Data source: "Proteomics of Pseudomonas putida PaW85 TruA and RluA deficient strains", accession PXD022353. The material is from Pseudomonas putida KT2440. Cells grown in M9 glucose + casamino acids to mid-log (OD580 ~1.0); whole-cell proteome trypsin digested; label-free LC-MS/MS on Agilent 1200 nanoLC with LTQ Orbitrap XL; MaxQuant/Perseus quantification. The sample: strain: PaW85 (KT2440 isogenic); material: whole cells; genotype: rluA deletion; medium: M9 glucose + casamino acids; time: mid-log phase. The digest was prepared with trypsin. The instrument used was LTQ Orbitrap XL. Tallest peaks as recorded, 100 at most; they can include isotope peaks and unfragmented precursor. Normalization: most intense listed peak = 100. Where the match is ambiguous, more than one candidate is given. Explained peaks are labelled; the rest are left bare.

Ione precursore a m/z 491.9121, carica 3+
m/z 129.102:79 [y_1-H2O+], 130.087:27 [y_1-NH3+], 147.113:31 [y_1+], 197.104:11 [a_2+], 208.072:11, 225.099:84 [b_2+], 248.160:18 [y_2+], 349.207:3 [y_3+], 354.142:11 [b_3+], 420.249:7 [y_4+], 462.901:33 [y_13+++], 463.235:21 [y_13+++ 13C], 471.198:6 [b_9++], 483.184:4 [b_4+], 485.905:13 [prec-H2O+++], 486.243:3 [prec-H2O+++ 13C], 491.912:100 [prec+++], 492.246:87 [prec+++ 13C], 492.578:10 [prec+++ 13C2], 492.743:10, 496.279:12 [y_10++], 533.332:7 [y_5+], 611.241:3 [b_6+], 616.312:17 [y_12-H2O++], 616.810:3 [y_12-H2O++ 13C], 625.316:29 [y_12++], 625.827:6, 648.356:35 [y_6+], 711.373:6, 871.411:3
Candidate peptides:
* SHEEAGSKDLATTK	99%
Mods: none | Molecular formula: C60H100N18O25 | Bond coverage: 11 of 13 | Neutral mass: 1472.714 Da | Residues whose order the peaks leave open: A5-G6, S7-K8